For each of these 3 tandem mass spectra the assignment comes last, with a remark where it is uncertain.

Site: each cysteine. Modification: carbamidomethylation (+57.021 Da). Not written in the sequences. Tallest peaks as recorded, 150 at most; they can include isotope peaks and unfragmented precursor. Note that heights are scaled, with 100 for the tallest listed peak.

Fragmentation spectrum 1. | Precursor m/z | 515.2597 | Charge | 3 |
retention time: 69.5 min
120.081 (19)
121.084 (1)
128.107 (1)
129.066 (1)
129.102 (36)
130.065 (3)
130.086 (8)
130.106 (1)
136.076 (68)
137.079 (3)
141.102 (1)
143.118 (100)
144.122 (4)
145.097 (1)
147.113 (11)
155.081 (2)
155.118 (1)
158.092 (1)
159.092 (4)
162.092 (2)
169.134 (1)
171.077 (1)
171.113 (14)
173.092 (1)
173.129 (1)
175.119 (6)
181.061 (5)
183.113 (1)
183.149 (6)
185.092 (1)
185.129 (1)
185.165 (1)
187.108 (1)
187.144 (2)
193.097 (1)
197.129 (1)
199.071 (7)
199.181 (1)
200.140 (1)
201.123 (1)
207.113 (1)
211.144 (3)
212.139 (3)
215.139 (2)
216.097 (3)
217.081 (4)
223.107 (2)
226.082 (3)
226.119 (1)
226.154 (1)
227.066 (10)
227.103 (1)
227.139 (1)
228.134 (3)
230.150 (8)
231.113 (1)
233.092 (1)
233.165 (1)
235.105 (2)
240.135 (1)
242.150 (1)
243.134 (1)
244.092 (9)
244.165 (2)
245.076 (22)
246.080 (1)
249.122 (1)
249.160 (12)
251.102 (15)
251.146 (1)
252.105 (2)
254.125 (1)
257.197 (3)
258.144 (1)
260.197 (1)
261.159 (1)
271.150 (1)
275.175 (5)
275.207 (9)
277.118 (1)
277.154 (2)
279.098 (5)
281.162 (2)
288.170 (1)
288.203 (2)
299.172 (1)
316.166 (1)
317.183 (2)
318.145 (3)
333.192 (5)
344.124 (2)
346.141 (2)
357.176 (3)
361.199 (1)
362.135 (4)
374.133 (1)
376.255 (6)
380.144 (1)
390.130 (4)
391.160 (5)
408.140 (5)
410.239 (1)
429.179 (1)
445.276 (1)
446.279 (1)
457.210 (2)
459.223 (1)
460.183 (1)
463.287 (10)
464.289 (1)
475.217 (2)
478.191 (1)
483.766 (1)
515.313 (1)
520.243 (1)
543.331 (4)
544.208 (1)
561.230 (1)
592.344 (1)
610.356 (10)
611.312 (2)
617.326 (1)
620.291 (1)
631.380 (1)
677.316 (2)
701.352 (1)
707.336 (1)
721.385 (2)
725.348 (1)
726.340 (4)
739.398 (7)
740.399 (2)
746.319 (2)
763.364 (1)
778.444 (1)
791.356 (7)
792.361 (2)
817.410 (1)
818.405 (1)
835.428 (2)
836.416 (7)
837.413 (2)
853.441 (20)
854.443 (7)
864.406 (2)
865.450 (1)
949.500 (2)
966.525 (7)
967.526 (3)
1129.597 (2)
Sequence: GIEDYINEFSTKK, probability 0.99
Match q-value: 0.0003; Residues the ladder does not order: G1-I2, E3-D4
Explained peaks:
ion	m/z
imm(F)	120.08
imm(F) 13C	121.08
y1-H2O+	129.10
y1-NH3+	130.09
y1-H2O+ 13C	130.11
imm(Y)	136.08
imm(Y) 13C	137.08
a2+	143.12
a2+ 13C	144.12
y1+	147.11
b2+	171.11
int IN-CO	200.14
int TK-H2O	212.14
int IE-CO	215.14
int NE-CO	216.10
int ED-CO	217.08
int NE-H2O	226.08
int ED-H2O	227.07
int IN	228.13
int TK	230.15
int IE	243.13
int NE	244.09
int ED	245.08
int ED 13C	246.08
int EF-CO	249.12
int YI-CO	249.16
int DY-CO	251.10
int DY-CO 13C	252.11
y2-H2O+	257.20
y2+	275.21
int EF	277.12
int YI	277.15
int DY	279.10
int STK-H2O	299.17
int STK	317.18
int INE	357.18
y6-H2O++	361.20
y3+	376.26
int EDY-H2O	390.13
int NEF	391.16
int EDY	408.14
y4-H2O+	445.28
y4+	463.29
y4+ 13C	464.29
int NEFS	478.19
y8++	483.77
int YINE	520.24
y5-H2O+	592.34
y5+	610.36
y6-H2O+	721.39
y6+	739.40
y6+ 13C	740.40
y7-H2O+	835.43
y7-NH3+	836.42
y7-NH3+ 13C	837.41
y7+	853.44
y7+ 13C	854.44
y8-NH3+	949.50
y8+	966.53
y8+ 13C	967.53
y9+	1129.60

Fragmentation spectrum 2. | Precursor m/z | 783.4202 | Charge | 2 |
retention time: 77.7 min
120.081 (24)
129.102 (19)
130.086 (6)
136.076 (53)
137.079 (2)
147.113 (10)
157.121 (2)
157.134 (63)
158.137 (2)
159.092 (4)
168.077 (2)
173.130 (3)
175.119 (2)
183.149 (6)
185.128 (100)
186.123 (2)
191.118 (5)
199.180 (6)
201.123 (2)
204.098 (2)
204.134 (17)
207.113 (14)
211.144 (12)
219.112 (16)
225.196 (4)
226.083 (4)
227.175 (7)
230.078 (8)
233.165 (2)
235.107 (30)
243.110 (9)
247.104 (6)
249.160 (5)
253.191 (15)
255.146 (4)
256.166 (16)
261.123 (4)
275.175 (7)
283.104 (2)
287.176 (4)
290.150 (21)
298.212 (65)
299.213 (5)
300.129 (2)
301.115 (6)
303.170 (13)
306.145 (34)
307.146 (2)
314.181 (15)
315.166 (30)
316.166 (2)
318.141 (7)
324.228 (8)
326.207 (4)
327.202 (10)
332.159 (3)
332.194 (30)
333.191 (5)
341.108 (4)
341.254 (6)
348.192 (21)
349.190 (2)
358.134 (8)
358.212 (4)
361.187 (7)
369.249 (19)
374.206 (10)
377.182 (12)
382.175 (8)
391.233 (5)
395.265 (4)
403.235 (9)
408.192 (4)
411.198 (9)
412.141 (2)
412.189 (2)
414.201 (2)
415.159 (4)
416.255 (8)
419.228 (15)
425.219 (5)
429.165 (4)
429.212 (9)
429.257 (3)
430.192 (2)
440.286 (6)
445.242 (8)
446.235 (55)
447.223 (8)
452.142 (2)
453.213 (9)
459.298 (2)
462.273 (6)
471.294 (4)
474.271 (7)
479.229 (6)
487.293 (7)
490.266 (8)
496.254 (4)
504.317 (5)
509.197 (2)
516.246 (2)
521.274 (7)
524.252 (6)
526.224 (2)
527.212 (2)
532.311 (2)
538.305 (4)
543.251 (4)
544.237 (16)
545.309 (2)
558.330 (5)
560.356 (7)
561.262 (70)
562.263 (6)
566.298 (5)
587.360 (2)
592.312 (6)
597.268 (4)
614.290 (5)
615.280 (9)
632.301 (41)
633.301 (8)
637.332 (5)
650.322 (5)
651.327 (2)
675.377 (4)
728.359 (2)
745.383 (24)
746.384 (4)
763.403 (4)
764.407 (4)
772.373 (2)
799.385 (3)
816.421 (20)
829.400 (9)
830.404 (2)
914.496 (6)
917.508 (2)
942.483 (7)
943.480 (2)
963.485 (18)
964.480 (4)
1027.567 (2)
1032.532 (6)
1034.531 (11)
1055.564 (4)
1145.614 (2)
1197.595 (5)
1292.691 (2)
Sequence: ALLAYAFALADNQGK, probability 0.99
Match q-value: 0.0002; Residues the ladder does not order: A1-L2
Explained peaks:
ion	m/z
imm(F)	120.08
y1-H2O+	129.10
y1-NH3+	130.09
imm(Y)	136.08
imm(Y) 13C	137.08
y1+	147.11
a2+	157.13
a2+ 13C	158.14
b2+	185.13
y2-H2O+	186.12
int AF-CO	191.12
int LL-CO	199.18
y2+	204.13
int AY-CO	207.11
int AF	219.11
int LL	227.18
int DN	230.08
int AY	235.11
int NQ	243.11
int ALA	256.17
int AFA	290.15
b3+	298.21
b3+ 13C	299.21
int NQG	300.13
int ADN	301.12
int AYA	306.15
int AYA 13C	307.15
y3-H2O+	314.18
y3-NH3+	315.17
y3-NH3+ 13C	316.17
y3+	332.19
a4+	341.25
int LAY	348.19
int DNQ	358.13
b4+	369.25
int YAF	382.18
int AFAL	403.24
int LADN	414.20
int DNQG	415.16
int LAYA	419.23
y4-NH3+	429.21
y4+	446.24
int AYAF	453.21
a5+	504.32
b5+	532.31
y5-H2O+	543.25
y5-NH3+	544.24
y5+	561.26
y5+ 13C	562.26
y6-H2O+	614.29
y6+	632.30
y6+ 13C	633.30
y7-NH3+	728.36
y7+	745.38
y7+ 13C	746.38
y8+	816.42
y9+	963.49
y10+	1034.53
y11+	1197.60

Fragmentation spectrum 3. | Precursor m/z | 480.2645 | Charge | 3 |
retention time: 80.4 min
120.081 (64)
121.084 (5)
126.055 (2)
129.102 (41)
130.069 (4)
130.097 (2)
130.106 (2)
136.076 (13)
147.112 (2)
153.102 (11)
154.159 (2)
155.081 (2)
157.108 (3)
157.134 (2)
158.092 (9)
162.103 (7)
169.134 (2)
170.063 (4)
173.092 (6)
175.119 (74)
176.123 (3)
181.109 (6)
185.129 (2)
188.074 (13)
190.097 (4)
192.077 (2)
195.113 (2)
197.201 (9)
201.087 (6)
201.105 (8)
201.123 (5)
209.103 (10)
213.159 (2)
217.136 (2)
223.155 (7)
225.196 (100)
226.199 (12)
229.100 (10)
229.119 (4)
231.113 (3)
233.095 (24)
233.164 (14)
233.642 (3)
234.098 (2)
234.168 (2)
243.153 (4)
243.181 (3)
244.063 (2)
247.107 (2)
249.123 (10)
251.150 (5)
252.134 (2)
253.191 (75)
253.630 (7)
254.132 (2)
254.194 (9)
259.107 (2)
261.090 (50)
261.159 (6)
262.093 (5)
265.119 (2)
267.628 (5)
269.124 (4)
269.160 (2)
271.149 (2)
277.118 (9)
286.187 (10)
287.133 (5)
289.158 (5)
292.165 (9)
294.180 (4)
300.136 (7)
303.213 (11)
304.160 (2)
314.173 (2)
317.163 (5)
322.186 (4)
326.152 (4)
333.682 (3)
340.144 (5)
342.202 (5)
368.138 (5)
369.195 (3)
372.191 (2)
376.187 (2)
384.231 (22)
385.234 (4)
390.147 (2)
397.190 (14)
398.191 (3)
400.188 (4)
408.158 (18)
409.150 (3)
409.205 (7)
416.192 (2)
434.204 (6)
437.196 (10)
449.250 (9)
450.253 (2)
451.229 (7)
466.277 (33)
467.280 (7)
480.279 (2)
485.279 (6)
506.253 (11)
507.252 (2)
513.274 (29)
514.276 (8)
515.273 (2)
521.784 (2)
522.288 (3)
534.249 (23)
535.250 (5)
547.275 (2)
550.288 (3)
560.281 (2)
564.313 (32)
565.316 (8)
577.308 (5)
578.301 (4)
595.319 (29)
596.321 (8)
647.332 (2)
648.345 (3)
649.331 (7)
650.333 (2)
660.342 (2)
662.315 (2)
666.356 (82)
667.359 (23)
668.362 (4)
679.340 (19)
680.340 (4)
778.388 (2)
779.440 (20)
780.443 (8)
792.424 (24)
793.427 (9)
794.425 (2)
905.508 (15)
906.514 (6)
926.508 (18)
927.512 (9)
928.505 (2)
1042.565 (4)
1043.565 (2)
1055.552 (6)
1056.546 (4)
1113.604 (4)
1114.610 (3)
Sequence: not identified

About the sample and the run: The protein sample was treated with trypsin for digestion. Data were collected on Q Exactive.